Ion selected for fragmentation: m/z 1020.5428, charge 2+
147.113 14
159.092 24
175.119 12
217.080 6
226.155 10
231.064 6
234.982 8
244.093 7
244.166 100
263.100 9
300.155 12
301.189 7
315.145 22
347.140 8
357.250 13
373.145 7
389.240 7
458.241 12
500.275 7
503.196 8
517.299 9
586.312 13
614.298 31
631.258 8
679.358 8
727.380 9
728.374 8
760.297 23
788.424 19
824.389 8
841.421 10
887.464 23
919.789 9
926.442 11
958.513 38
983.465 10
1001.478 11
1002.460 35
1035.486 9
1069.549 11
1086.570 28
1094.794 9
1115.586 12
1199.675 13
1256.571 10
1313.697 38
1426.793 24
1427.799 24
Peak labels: y_1 147.113; y_2 244.166; y_3 357.250; y_7 788.424; y_9 958.513; y_10 1086.570; y_11 1199.675; y_12 1313.697; y_13 1426.793; b_3 300.155; b_5 614.298; b_6 727.380; b_7 841.421; y_2-H2O 226.155; y_10-NH3 1069.549; b_7-NH3 824.389; ES internal 217.080; NE internal 244.093; WQ internal 315.145; imm W 159.092; y_13 isotope 1427.799
Rank 1: LGEWQLNLQGINESTIPK (confident)
Modified residues: none | Calculated mass: 2039.0688 Da | Precursor mass error: +1.1 ppm | Observed mass: 2039.071 Da | Stretches of unproven order: L1-E3, W4-Q5, G10-I11, N12-T15

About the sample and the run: Species in the dataset: Homo sapiens and Mus musculus. Sample details: strain: hiPSC-derived induced neurons; material: induced neurons; time: 3 weeks; extract: postsynaptic density fraction. The proteins had been digested by trypsin. Peptides were fragmented with HCD and the spectra were recorded on Q Exactive.